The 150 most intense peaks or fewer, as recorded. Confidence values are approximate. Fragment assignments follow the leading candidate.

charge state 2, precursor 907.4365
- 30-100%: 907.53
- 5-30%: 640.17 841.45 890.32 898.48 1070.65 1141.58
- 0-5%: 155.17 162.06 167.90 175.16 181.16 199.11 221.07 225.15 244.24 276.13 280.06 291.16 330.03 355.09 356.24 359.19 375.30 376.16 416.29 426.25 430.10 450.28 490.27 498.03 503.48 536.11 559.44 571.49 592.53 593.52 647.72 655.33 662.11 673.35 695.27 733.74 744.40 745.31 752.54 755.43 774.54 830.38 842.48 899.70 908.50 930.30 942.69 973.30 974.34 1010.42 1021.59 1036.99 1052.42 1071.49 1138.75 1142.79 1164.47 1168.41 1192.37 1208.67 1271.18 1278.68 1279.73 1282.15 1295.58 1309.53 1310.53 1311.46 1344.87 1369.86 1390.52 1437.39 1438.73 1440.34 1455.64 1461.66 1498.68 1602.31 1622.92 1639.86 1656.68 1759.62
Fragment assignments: y1 175.16; a2 291.16; y3 375.30; y4 503.48; b4 536.11; y10++ 571.49; y11++ 640.17; b5-H2O 655.33; b5 673.35; y7 841.45; y7 isotope 842.48; p-H2O++ 898.48; y8 942.69; b8 973.30; b8 isotope 974.34; b9-H2O 1052.42; y9 1070.65; y9 isotope 1071.49; y10 1141.58; y11 1278.68; y11 isotope 1279.73; b11 1311.46; y12 1438.73; a13 1498.68; b14 1639.86
Peptide matches:
- (+26)-EYGC(cam)HAQTPQIQSIR, fair

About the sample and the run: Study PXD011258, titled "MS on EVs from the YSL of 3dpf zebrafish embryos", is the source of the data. The origin of the sample is Danio rerio. Recorded for this sample: material: extracellular vesicles. The proteins had been digested by trypsin. Precursors were fragmented using HCD; instrument: LTQ Orbitrap. Expect fragment mass errors of up to 0.5 m/z.